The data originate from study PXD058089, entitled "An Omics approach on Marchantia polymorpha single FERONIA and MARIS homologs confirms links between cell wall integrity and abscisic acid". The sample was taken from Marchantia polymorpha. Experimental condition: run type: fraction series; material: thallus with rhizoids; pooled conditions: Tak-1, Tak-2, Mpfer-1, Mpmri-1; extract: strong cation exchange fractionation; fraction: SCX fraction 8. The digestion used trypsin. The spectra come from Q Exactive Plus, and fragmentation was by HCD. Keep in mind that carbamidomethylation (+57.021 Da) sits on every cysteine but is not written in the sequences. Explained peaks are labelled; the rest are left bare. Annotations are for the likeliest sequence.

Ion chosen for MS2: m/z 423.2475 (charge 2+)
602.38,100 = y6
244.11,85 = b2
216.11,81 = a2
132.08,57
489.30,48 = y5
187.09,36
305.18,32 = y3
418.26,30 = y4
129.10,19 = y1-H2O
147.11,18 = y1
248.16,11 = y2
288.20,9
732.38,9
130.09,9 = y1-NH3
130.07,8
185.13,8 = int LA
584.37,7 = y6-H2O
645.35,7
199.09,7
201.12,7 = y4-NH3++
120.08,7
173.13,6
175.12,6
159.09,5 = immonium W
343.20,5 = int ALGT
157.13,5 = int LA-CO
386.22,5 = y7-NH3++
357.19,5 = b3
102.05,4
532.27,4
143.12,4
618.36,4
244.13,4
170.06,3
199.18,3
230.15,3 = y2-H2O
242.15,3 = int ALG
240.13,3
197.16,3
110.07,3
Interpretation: GWLALGTK
How sure: very high
Elemental formula: C40H64N10O10; Calculated mass: 844.4807 Da; Intensity explained: 72%; Bond coverage: 6 of 7; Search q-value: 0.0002; Observed mass: 844.480 Da